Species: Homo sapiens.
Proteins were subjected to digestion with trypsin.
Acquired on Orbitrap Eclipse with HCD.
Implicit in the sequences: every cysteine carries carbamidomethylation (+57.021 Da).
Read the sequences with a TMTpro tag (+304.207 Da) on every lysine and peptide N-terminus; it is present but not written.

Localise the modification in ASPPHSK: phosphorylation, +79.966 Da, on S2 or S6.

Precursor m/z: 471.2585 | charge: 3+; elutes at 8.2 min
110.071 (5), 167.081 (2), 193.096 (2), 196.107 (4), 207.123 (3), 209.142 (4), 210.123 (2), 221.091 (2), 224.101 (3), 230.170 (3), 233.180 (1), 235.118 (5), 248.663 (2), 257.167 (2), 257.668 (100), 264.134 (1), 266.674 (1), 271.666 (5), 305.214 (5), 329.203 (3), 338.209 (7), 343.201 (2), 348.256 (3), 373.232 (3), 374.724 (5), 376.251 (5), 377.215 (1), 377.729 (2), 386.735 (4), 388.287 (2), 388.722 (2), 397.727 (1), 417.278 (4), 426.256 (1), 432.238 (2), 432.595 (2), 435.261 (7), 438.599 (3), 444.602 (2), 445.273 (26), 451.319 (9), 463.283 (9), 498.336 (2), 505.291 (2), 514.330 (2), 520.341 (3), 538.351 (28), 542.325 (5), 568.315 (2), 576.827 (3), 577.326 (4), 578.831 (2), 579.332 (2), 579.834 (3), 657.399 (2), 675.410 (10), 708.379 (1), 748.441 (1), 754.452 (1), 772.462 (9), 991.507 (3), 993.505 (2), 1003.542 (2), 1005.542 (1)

The signal assigned to y2 at 538.351, y3 at 675.410 and y4 at 772.462 is compatible with S2 and not with S6. The modification is assigned to S2: AS[Phospho]PPHSK.

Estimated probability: 99%
Peak identities:
538.351: y2
445.273: b2-98
675.410: y3
772.462: y4
451.319: y1
435.261: y5^2+
338.209: y3^2+
305.214: whole tag
542.325: b3-98
110.071: Imm-H
376.251: b1
386.735: y4^2+
329.203: y3-18^2+
438.599: precursor-98^3+
348.256: a1
520.341: y2-18
388.722: b5-98^2+
657.399: y3-18
377.729: y4-18^2+
432.238: b6-98^2+
426.256: y5-18^2+
754.452: y4-18